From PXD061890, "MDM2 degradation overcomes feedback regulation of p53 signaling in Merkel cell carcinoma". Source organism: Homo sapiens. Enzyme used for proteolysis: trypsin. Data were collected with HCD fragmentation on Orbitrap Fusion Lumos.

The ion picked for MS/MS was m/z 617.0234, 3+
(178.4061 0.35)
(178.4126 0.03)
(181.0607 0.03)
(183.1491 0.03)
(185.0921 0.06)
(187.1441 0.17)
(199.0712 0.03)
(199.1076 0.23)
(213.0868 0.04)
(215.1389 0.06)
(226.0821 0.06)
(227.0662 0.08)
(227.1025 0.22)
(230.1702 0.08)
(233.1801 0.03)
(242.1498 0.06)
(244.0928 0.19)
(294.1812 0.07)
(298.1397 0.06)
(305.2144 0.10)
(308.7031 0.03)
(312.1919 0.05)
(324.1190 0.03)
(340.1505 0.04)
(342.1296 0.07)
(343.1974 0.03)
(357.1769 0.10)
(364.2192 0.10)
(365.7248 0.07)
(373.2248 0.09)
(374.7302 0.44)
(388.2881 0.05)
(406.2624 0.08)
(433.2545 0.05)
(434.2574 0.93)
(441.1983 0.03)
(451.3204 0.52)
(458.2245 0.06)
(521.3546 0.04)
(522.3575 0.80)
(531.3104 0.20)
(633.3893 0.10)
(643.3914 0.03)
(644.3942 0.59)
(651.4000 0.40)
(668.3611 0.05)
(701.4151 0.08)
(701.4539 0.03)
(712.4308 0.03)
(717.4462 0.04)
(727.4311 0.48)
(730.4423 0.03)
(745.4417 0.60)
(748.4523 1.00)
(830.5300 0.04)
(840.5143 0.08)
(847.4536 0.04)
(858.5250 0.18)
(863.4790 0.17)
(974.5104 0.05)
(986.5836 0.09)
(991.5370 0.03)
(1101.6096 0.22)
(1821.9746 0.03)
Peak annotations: y1 451.3204 | y2 522.3575 | y3 651.4000 | y4 748.4523 | y4++ 374.7302 | y5 863.4790 | y6 991.5370 | b1 434.2574 | b2 531.3104 | b3 644.3942 | b4 745.4417 | b5 858.5250 | b6 986.5836 | b7 1101.6096 | y3-H2O 633.3893 | y4-H2O 730.4423 | y4-H2O++ 365.7248 | y6-NH3 974.5104 | b4-H2O 727.4311 | b5-H2O 840.5143 | a1 406.2624 | a4 717.4462 | a5 830.5300 | int DP-CO 185.0921 | int IT-CO 187.1441 | int PE-CO 199.1076 | int DP 213.0868 | int IT 215.1389 | int PE 227.1025 | int LQ 242.1498 | int QD 244.0928 | int PIT-H2O 294.1812 | int PEA 298.1397 | int PIT 312.1919 | int DPE-H2O 324.1190 | int DPE 342.1296 | int TLQ 343.1974 | int LQD 357.1769 | int TLQD 458.2245 | int PITLQD 668.3611 | whole tag 305.2144
Assignment: (+304.21)-EPITLQDPEAK(+304.21), near certain
Precursor error: -0.3 ppm
Explained intensity: 87%
Bond coverage: 10 of 10
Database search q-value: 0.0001
Protein: NADH-cytochrome b5 reductase 2 (CYB5R2, Q6BCY4)
Position in protein: 7-17